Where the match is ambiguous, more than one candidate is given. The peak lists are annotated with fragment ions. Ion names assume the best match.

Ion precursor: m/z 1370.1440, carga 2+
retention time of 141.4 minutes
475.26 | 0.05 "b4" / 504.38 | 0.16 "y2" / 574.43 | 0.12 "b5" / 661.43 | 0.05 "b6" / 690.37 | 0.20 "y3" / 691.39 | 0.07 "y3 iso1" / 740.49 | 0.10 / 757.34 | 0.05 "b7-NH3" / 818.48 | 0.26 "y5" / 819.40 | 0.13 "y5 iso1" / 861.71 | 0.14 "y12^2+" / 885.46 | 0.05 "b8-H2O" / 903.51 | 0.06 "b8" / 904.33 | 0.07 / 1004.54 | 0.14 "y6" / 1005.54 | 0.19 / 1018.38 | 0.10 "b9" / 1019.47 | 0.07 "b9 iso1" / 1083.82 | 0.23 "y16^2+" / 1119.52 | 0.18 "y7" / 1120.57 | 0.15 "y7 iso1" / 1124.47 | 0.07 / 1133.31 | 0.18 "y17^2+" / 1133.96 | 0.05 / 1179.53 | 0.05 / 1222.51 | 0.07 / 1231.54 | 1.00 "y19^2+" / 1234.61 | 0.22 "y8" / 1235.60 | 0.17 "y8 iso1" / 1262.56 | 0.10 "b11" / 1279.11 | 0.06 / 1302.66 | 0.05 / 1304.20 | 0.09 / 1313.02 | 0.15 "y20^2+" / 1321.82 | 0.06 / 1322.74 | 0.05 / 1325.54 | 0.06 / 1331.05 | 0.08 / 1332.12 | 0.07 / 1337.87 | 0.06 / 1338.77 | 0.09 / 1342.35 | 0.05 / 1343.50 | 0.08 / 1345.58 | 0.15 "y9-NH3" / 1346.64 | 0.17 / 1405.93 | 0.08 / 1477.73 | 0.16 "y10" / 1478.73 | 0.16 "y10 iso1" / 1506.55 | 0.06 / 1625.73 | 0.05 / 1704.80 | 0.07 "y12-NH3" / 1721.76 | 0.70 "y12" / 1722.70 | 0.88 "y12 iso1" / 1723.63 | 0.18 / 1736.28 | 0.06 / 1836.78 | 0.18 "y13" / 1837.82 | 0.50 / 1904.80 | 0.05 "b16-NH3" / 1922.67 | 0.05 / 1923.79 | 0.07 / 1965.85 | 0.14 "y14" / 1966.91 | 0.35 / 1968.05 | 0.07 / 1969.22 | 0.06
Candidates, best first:
  DYPVVSIEDPFDQDDWGAWQK[TMT6plex] 99%
Modifications: a TMT 6/10/11-plex tag on K21
Formula: C123[13C]4H176N27[15N]O40
Theoretical neutral mass: 2738.2703 Da
Precursor error: +1.1 ppm
Protein: Alpha-enolase (ENO1, P06733)
Location: 286-306
Species: Homo sapiens

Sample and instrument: The sample was obtained from Homo sapiens. Recorded for this sample: fraction: 17. Enzymatic digestion was performed using trypsin. The measurements used Orbitrap Fusion Lumos as the mass spectrometer and CID for fragmentation. Fragment tolerance: 0.5 m/z.